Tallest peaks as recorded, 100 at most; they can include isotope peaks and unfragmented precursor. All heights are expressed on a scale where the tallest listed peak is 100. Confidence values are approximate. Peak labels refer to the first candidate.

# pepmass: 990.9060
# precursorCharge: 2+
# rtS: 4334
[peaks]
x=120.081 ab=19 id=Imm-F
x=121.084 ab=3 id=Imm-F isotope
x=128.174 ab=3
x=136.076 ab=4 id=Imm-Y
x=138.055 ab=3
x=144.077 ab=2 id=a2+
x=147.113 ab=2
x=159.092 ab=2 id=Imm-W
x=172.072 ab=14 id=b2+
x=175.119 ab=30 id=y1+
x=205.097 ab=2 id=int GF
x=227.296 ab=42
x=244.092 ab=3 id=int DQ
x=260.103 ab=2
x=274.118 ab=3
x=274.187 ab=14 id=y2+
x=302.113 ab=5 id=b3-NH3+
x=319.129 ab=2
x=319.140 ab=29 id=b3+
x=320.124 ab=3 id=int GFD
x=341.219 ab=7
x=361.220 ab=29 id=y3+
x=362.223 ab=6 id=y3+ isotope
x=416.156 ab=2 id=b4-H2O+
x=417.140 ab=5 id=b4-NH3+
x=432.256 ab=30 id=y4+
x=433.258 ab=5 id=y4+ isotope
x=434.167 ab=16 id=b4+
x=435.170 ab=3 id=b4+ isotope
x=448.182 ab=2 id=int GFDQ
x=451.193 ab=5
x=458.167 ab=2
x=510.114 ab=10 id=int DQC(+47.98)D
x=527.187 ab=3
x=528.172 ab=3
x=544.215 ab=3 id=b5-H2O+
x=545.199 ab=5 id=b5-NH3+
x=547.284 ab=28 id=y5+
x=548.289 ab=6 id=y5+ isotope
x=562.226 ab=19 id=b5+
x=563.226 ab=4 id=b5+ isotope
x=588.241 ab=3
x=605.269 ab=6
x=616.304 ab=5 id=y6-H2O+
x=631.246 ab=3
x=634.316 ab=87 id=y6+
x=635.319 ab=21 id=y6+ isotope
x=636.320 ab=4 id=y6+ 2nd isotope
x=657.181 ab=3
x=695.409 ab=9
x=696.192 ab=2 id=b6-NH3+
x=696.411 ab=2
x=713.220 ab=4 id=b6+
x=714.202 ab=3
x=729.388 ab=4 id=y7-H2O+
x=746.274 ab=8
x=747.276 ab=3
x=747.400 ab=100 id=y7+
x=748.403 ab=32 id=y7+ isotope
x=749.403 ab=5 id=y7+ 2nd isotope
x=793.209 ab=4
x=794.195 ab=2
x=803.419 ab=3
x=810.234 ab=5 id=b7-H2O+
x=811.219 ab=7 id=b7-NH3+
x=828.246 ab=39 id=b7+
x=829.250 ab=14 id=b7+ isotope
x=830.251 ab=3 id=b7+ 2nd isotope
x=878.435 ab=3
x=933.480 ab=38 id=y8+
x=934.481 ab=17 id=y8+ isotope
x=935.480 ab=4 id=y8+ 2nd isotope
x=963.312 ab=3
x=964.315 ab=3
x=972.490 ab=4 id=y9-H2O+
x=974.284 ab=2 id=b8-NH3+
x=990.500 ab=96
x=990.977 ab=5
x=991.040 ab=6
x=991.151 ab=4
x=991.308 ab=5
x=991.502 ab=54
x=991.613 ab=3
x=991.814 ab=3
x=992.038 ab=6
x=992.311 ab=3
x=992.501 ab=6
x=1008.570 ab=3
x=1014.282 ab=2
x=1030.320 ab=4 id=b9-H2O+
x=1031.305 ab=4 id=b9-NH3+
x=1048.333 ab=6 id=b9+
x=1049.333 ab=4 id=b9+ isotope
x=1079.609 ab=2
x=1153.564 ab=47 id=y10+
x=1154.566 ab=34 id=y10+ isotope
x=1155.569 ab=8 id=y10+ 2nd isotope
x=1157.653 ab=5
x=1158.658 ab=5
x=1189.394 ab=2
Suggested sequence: NGFDQC(+47.98)DYGWLSDASVR
Confidence: 0.90
Could also be: n/a
Modified residues: trioxidation on C6
Share of listed intensity explained: 70%
Backbone bonds with an ion: 14 of 16
Observed mass: 1979.797 Da

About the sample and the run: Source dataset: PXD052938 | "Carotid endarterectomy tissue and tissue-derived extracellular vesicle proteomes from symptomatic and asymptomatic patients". This sample is of Homo sapiens origin. Digestion protease: trypsin. Run on Orbitrap Exploris 480, fragmented with HCD.